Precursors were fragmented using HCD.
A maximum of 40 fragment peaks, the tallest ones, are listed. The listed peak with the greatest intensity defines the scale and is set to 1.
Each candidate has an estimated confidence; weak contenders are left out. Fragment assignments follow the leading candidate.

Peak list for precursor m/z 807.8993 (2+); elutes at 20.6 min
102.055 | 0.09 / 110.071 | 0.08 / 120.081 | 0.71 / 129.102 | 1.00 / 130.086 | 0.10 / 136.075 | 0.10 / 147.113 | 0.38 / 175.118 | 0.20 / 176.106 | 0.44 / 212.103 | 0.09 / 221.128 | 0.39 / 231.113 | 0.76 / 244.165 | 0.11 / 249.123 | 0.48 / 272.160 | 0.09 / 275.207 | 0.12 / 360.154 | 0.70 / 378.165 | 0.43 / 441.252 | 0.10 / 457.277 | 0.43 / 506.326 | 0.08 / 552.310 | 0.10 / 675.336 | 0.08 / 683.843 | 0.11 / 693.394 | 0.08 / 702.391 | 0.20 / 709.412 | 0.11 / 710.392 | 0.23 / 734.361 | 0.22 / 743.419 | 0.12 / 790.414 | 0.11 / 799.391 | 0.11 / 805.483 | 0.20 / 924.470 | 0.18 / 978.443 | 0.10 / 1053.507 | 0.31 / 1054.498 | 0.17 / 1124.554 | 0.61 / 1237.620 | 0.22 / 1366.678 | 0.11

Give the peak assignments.
147.11 [y1], 275.21 [y2], 552.31 [y4], 924.47 [y7], 1053.51 [y8], 1124.55 [y9], 1237.62 [y10], 1366.68 [y11], 683.84 [y11 2+], 734.36 [y12 2+], 249.12 [b2], 378.17 [b3], 129.10 [y1-H2O], 130.09 [y1-NH3], 675.34 [y11-NH3 2+], 231.11 [b2-H2O], 360.15 [b3-H2O], 221.13 [a2], 799.39 [parent-NH3 2+], 102.06 [imm. E], 120.08 [imm. F], 136.08 [imm. Y]

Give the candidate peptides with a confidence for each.
FTELAEDKENYKK
Reliability: very strong, 99%